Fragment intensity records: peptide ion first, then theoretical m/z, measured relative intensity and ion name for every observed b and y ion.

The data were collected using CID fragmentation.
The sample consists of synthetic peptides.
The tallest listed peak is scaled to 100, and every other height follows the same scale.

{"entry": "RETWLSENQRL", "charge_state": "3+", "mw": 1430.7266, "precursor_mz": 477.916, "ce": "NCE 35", "masses": [265.656, 286.151, 287.143, 288.203, 330.177, 343.685, 373.693, 387.199, 416.262, 430.235, 451.722, 508.743, 523.275, 530.305, 572.773, 573.278, 650.823, 659.347, 686.362, 746.379, 773.394, 902.437], "heights": [9, 1, 6, 13, 71, 45, 100, 51, 23, 10, 22, 14, 1, 77, 8, 45, 19, 30, 64, 55, 14, 4], "annotation": ["y4^2+", "b2", "b4^2+", "y2", "y5^2+", "b5^2+", "y6^2+", "b3", "y3", "y7^2+", "b7^2+", "b8^2+", "y8^2+", "y4", "b9^2+", "b4", "b10^2+", "y5", "b5", "y6", "b6", "b7"]}

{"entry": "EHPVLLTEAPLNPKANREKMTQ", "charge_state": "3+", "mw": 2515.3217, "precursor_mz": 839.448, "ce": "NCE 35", "masses": [267.109, 576.314, 601.819, 658.841, 689.398, 763.909, 790.446, 799.428, 863.949, 906.446, 914.473, 971.015, 990.525, 1027.557, 1077.091, 1125.617, 1135.110], "heights": [3, 2, 1, 1, 2, 9, 4, 11, 5, 1, 26, 19, 1, 13, 4, 100, 1], "annotation": ["b2", "b5", "y10^2+", "y11^2+", "b6", "y13^2+", "b7", "y14^2+", "y15^2+", "y7", "y16^2+", "y17^2+", "b9", "y18^2+", "y19^2+", "y20^2+", "b20^2+"]}

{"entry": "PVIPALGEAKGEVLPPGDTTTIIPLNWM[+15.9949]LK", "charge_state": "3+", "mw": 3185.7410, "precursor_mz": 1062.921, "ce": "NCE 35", "masses": [591.386, 707.354, 736.430, 777.451, 784.956, 848.488, 858.455, 906.982, 917.491, 921.504, 963.524, 972.028, 976.583, 1022.552, 1030.575, 1033.604, 1079.094, 1106.090, 1135.636, 1143.659, 1162.647, 1170.138, 1205.656, 1244.707, 1261.715, 1298.688, 1345.755, 1374.799, 1390.765, 1439.275, 1446.802, 1495.817, 1715.904, 1812.956], "heights": [2, 1, 1, 2, 2, 2, 2, 100, 36, 2, 3, 4, 2, 3, 18, 1, 4, 1, 11, 5, 2, 1, 3, 5, 6, 6, 3, 44, 2, 33, 3, 2, 2, 4], "annotation": ["b6", "y5", "b15^2+", "b8", "b16^2+", "b9", "y15^2+", "y16^2+", "y7", "b19^2+", "y17^2+", "b20^2+", "b10", "b21^2+", "y8", "b11", "b22^2+", "y20^2+", "b23^2+", "y9", "b12", "y21^2+", "y22^2+", "y10", "b13", "y24^2+", "y11", "b14", "b27^2+", "y27^2+", "y12", "y28^2+", "y15", "y16"]}

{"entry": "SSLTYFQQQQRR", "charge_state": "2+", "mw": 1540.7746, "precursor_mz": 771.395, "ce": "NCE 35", "masses": [288.155, 331.220, 389.203, 422.231, 459.279, 495.765, 552.266, 577.297, 587.337, 627.821, 684.339, 699.335, 715.396, 727.879, 827.393, 843.454, 955.452, 990.523, 1083.510, 1153.586, 1211.569, 1367.670], "heights": [6, 3, 24, 9, 6, 24, 21, 30, 6, 21, 36, 33, 12, 27, 39, 9, 12, 15, 9, 9, 6, 100], "annotation": ["b3", "y2", "b4", "y6^2+", "y3", "y7^2+", "b5", "y8^2+", "y4", "y9^2+", "b11^2+", "b6", "y5", "y11^2+", "b7", "y6", "b8", "y7", "b9", "y8", "b10", "b11"]}

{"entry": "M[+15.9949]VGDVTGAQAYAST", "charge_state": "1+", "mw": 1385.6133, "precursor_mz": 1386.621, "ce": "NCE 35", "masses": [419.159, 512.235, 518.228, 619.276, 640.294, 676.297, 711.331, 747.334, 768.352, 869.400, 875.393, 946.430, 968.468, 1083.495, 1109.493, 1140.517, 1180.530, 1239.585], "heights": [1, 2, 1, 3, 11, 2, 3, 18, 6, 22, 35, 7, 9, 2, 100, 19, 3, 2], "annotation": ["b4", "y5", "b5", "b6", "y6", "b7", "y7", "b8", "y8", "y9", "b9", "b10", "y10", "y11", "b11", "y12", "b12", "y13"]}